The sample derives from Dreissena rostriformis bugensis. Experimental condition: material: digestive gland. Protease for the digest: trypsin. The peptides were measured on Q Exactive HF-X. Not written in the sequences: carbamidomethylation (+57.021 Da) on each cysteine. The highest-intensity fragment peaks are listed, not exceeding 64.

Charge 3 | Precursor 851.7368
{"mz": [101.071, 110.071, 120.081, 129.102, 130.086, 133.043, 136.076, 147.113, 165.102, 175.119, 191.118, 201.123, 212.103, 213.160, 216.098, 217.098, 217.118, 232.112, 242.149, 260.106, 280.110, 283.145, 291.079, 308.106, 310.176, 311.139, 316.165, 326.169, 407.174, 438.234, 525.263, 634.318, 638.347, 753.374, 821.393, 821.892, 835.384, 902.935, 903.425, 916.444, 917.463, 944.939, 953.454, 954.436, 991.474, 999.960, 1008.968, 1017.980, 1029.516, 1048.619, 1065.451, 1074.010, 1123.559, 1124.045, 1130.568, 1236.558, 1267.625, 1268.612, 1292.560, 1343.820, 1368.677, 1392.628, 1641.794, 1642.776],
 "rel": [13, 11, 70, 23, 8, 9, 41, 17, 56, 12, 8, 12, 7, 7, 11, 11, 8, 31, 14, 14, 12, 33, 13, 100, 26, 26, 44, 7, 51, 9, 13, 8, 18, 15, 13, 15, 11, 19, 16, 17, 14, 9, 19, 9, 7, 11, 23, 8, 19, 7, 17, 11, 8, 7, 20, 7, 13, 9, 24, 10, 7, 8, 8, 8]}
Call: FCVIQTYGDTTHTLYDLSQYK, secure, 99%
Monoisotopic mass: 2552.1893 Da | Matched intensity: 65% | Backbone bonds with an ion: 16 of 20 | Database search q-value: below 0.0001 | From protein: 4-hydroxyphenylpyruvate dioxygenase (DPMN_100231, A0A9D4LGE7)
Fragment ions: imm. Q = 101.071, imm. H = 110.071, imm. F = 120.081, y1-H2O = 129.102, y1-NH3 = 130.086, imm. C(cam) = 133.043, imm. Y = 136.076, y1 = 147.113, int(LS) = 201.123, int(VI) = 213.160, int(SQ) = 216.098, int(CV-CO) = 232.112, int(IQ) = 242.149, int(CV) = 260.106, a2 = 280.110, b2 = 308.106, y2 = 310.176, b3 = 407.174, y3 = 438.234, y4 = 525.263, y10 2+ = 634.318, y5 = 638.347, y6 = 753.374, y14 2+ = 821.393, y14 2+ M+1 = 821.892, y15 2+ = 902.935, y7 = 916.444, y16-NH3 2+ = 944.939, y16 2+ = 953.454, y17-NH3 2+ = 1008.968, y8 = 1029.516, y18 2+ = 1074.010, y19 2+ = 1123.559, y9 = 1130.568, y10 = 1267.625, y11 = 1368.677, y14 = 1641.794